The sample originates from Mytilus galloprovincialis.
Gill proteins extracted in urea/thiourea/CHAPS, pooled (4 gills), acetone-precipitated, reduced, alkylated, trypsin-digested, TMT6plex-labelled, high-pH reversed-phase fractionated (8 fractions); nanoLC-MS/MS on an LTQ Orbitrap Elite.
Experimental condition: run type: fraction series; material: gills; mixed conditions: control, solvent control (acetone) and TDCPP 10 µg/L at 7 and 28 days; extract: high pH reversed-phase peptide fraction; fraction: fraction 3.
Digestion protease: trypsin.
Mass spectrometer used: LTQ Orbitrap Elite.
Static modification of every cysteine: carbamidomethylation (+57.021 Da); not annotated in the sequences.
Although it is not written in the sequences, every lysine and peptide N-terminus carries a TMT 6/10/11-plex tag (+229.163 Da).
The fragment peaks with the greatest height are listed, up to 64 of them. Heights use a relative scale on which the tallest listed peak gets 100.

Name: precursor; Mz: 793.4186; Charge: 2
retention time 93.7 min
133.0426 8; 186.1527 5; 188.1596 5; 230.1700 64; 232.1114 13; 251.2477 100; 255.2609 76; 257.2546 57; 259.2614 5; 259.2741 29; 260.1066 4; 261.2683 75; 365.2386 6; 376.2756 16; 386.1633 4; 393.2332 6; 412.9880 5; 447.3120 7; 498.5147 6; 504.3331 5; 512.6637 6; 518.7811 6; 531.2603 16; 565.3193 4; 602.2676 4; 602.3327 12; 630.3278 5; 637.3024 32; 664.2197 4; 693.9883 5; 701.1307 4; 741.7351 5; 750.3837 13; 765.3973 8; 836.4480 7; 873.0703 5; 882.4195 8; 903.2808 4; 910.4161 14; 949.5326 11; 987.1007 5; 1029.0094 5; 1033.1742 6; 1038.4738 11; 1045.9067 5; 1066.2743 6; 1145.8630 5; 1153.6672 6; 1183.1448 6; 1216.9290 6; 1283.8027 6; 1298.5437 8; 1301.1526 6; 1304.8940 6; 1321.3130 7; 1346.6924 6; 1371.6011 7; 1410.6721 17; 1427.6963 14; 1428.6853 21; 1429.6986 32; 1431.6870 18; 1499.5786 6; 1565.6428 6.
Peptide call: YEDLCQTAK 90%
Formula: C63[13C]8H114N14[15N]2O22S
Error: +0.2 ppm
Explained intensity: 23%
From protein: Nesprin-1 (MGAL_10B088968, A0A8B6F2T3)
Labelled peaks:
| m/z | ion |
|---|---|
| 133.04 | Imm-C(cam) |
| 230.17 | tag ion |
| 365.24 | a1 |
| 376.28 | y1 |
| 393.23 | b1 |
| 447.31 | y2 |
| 637.30 | b3 |
| 750.38 | b4 |
| 836.45 | y5 |
| 882.42 | a5 |
| 910.42 | b5 |
| 949.53 | y6 |
| 1038.47 | b6 |